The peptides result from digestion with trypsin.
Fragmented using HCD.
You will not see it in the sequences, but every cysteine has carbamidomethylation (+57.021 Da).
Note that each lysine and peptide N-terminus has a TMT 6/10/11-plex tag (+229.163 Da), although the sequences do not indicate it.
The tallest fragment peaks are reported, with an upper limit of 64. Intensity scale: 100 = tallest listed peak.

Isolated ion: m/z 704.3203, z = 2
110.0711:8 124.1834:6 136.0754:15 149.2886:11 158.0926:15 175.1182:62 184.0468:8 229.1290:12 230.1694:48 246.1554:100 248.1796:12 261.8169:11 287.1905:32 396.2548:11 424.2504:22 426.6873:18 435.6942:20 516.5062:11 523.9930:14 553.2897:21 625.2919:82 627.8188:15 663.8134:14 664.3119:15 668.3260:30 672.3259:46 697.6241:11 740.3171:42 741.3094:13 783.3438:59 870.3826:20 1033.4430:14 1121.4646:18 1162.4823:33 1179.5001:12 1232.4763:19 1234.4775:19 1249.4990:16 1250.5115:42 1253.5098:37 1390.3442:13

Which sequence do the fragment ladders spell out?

The precursor, m/z 704.3203 with charge state 2+, has neutral mass 1406.626 Da.

The y series is read from the C-terminus and starts from water plus a proton (19.018):
y1 175.1182: +156.1004 = R
y2 246.1554: +71.0372 = A
y? 625.2919: +379.1365 = an unread stretch
y? 740.3171: +115.0252 = D
Final y -> MH+: 667.32 = an unread stretch

b series read N-terminus first; origin at a proton (1.007):
b1 287.1905: +286.1832 = G with the terminal +229.16
b2 424.2504: +137.0599 = H
b3 553.2897: +129.0393 = E
b4 668.3260: +115.0363 = D
b5 783.3438: +115.0178 = D
b6 870.3826: +87.0388 = S
b7 1033.4430: +163.0604 = Y
b8 1162.4823: +129.0393 = E
Interval from the last b ion to the full peptide (MH+ less H2O): 227.14 = a gap, perhaps A + R, or L/I + N, or Q + V

The peptide matched here is GHEDDSYEAR; its mass is calculated as 1406.627 Da.

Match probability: 0.99
Peak annotations: 110.0711: H immonium | 136.0754: Y immonium | 158.0926: y1-NH3 | 175.1182: y1 | 229.1290: y2-NH3 | 230.1694: tag ion | 246.1554: y2 | 287.1905: b1 | 396.2548: a2 | 424.2504: b2 | 426.6873: b6-H2O++ | 435.6942: b6++ | 553.2897: b3 | 625.2919: y5 | 668.3260: b4 | 740.3171: y6 | 783.3438: b5 | 870.3826: b6 | 1033.4430: b7 | 1162.4823: b8